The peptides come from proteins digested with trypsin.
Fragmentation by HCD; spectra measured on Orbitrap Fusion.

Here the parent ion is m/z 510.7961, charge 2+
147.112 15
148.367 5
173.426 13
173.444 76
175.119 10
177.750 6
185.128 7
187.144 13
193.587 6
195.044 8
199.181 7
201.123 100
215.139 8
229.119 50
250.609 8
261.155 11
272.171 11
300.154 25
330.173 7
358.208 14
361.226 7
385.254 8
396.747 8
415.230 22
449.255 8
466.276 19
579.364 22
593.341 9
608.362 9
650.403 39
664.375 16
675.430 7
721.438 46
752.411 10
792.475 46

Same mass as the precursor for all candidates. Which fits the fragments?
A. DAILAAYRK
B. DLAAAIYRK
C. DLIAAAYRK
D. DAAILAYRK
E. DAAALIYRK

The peptide is DLAAAIYRK (B). The matched b and y ions number 6 for A, 10 for B, 6 for C, 3 for D and 3 for E.

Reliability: 99%
Ion assignments: 147.11: y1; 466.28: y3; 579.36: y4; 650.40: y5; 721.44: y6; 361.23: y6^2; 792.48: y7; 396.75: y7^2; 229.12: b2; 300.15: b3; 449.26: y3-NH3; 201.12: a2; 185.13: internal LA